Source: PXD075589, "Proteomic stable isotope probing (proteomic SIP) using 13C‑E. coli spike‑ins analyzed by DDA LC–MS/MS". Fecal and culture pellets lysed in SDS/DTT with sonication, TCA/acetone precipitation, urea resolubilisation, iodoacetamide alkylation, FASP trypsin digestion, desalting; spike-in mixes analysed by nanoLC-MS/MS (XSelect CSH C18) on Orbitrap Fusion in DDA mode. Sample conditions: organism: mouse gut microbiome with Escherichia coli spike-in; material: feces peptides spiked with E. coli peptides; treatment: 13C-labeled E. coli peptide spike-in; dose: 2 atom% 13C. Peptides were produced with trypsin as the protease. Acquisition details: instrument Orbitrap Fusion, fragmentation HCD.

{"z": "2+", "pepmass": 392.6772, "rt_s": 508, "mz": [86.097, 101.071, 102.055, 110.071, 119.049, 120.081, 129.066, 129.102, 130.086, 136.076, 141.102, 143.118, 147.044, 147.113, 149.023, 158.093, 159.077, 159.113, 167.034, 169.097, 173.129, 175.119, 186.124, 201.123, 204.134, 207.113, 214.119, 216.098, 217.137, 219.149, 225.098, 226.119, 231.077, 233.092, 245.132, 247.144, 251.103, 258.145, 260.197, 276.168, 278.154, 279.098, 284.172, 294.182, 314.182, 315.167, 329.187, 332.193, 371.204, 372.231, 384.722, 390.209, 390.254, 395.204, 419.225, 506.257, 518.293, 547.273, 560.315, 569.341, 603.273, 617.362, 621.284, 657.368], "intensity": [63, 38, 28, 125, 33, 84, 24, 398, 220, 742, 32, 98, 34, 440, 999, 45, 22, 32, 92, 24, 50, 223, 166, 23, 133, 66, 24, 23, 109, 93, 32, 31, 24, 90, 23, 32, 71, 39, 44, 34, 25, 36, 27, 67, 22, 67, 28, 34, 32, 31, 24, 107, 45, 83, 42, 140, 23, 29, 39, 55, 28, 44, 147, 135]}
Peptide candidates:
- YDSSQGK, 0.99
Theoretical neutral mass: 783.3399 Da
Backbone bonds with an ion: 6 of 6
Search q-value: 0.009
Neutral mass: 783.340 Da
Order not fixed by the main ion series: none
Fragment ions: imm(Q) (101.071); y1-H2O (129.102); y1-NH3 (130.086); imm(Y) (136.076); y1 (147.113); y2-H2O (186.124); y2 (204.134); a2 (251.103); b2 (279.098); y3-H2O (314.182); y3-NH3 (315.167); y3 (332.193); y4 (419.225); y5 (506.257); y6-H2O (603.273); y6 (621.284)